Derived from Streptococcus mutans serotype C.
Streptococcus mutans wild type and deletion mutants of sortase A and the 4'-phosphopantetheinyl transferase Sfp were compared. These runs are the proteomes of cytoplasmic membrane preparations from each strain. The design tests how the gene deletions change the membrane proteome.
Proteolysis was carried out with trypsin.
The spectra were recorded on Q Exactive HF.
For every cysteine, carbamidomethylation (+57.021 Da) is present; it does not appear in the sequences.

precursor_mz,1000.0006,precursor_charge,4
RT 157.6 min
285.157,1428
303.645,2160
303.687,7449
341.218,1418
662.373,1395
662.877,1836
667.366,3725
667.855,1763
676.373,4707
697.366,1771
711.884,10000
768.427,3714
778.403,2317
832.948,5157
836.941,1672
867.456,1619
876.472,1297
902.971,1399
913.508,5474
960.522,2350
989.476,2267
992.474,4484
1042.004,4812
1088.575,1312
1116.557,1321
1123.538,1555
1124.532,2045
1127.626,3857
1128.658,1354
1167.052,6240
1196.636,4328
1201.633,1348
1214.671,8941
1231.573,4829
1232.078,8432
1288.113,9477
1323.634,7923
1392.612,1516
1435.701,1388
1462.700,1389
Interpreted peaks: 989.476: y8, 992.474: y17++, 1042.004: y18++, 1123.538: y19++, 1167.052: y20++, 1231.573: y21++, 1288.113: y22++, 1323.634: y23++, 913.508: b9, 1127.626: b11, 1214.671: b12, 676.373: b13++, 711.884: b14++, 768.427: b15++, 832.948: b16++, 876.472: b17++, 1201.633: b23++, 667.366: b13-H2O++, 667.855: b13-NH3++, 867.456: b17-H2O++, 1232.078: y21++ iso1
Peptide call: RTVALSGLDTLSHALESYVSVMASDFTRPWSMEAIR
Assignment confidence: strong
Calculated monoisotopic mass: 3995.9874 Da | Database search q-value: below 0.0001 | Protein's organism: Streptococcus mutans | Order taken from the database: R1-D9, T10-L11, S20-A23, S24-R28, P29-R36